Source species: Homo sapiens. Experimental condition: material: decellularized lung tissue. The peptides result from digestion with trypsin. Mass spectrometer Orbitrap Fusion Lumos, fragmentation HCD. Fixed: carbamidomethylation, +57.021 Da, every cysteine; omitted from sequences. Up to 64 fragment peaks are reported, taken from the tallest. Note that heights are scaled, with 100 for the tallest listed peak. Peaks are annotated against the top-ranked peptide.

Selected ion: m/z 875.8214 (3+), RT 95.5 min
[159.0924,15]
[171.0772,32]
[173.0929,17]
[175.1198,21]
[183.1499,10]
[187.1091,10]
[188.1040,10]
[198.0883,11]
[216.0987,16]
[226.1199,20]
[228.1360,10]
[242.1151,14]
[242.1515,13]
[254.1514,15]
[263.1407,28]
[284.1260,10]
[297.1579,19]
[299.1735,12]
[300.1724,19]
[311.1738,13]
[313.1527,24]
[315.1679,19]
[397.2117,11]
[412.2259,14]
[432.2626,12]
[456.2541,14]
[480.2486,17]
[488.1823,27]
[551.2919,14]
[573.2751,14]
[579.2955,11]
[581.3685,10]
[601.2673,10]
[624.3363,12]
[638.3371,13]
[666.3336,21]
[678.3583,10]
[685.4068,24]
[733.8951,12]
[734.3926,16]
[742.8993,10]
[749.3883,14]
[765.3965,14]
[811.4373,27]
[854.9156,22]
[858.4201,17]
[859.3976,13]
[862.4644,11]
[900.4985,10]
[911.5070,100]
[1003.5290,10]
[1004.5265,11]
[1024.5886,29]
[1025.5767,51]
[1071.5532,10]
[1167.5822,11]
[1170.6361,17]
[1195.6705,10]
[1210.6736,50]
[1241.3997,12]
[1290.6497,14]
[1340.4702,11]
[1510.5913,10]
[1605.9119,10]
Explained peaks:
911.5070 → y8
1024.5886 → y9
685.4068 → y6
315.1679 → b3
297.1579 → b3-H2O
480.2486 → internal PEGPV
216.0987 → b2
159.0924 → immonium W
254.1514 → internal GPV
551.2919 → b11-NH3(2+)
456.2541 → y8(2+)
432.2626 → y3
624.3363 → b6-NH3
1004.5265 → b10-NH3
397.2117 → b4-NH3
198.0883 → b2-H2O
1003.5290 → b10-H2O
742.8993 → b15-H2O(2+)
284.1260 → internal PEG
188.1040 → a2
Best candidate: QSVVNLSVHGPPTVSVLPEGPVWVK (0.90)
Modifications: none | Calculated monoisotopic mass: 2624.4326 Da | Precursor mass error: +3.7 ppm | Explained intensity: 34% | Cleavages seen: 6 of 24 | Source protein: Basement membrane-specific heparan sulfate proteoglycan core protein (HSPG2, P98160) | Protein's organism: Homo sapiens | Precursor neutral mass: 2624.442 Da